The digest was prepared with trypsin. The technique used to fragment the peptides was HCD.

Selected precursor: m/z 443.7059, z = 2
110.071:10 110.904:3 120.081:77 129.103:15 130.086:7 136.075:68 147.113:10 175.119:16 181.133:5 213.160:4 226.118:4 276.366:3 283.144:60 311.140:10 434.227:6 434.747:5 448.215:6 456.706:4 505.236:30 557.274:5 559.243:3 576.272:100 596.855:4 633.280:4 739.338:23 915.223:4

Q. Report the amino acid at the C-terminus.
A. R (arginine).

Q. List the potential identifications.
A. FYAGGSER
Estimated confidence: very strong

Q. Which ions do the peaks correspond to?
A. 175.119 y1, 448.215 y4, 505.236 y5, 576.272 y6, 739.338 y7, 311.140 b2, 559.243 y6-NH3, 283.144 a2, 120.081 imm(F), 136.075 imm(Y)

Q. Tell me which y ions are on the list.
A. y1, y4, y5, y6 and y7.